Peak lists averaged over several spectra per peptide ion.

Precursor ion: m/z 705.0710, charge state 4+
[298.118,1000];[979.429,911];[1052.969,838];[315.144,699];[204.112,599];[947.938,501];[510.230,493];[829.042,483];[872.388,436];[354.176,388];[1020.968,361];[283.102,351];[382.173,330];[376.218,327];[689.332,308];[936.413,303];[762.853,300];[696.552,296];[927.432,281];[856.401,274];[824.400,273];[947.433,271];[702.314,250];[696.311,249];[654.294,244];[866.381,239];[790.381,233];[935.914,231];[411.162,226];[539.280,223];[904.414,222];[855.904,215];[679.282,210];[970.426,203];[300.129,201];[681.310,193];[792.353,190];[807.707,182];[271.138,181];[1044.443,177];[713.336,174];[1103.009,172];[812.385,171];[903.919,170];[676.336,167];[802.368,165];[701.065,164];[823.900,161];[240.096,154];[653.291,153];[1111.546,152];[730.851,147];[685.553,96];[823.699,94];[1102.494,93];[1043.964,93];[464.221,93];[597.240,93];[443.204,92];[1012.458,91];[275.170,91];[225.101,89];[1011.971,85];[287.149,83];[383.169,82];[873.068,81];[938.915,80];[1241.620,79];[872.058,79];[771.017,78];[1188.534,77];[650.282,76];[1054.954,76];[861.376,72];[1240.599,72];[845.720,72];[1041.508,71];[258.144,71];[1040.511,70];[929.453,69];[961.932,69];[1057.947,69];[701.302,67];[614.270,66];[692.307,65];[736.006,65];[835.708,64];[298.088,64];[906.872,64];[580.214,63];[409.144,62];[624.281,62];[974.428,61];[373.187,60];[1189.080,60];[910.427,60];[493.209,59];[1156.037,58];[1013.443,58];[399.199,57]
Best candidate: WQQGNVFSC(cam)SVM(ox)HEALHNHYTQK (confidence 98%)
Monoisotopic mass: 2816.2548 Da
Peak identities: 258.144 [y2-NH3] | 271.138 [internal-GNV] | 275.170 [y2] | 287.149 [a2] | 298.118 [b2-NH3] | 300.129 [internal-QGN] | 315.144 [b2] | 376.218 [y3] | 399.199 [internal-QGNV] | 443.204 [b3] | 464.221 [y7^2] | 539.280 [y4] | 597.240 [b5-NH3] | 614.270 [b5] | 624.281 [y15^3] | 653.291 [y16^3] | 676.336 [y5] | 689.332 [y11^2] | 696.311 [b6-NH3] | 702.314 [y17^3] | 713.336 [b6] | 730.851 [y12-CH4SO^2] | 762.853 [y12^2] | 790.381 [y6] | 792.353 [y20^3] | 812.385 [y13^2] | 823.900 [y14-CH4SO^2] | 824.400 [y14-CH4SO^2+i] | 855.904 [y14^2] | 856.401 [y14^2+i] | 903.919 [y15-CH4SO^2] | 904.414 [y15-CH4SO^2+i] | 910.427 [y7-NH3] | 927.432 [y7] | 935.914 [y15^2] | 936.413 [y15^2+i] | 947.433 [b8] | 970.426 [y16-H2O^2] | 979.429 [y16^2] | 1020.968 [y17-CH4SO^2] | 1040.511 [y8] | 1041.508 [y8+i] | 1043.964 [y17-H2O^2] | 1044.443 [y17-NH3^2] | 1052.969 [y17^2] | 1102.494 [y18^2] | 1103.009 [y18^2+i] | 1111.546 [y9] | 1240.599 [y10] | 1241.620 [y10+i]

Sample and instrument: The data were collected using HCD fragmentation.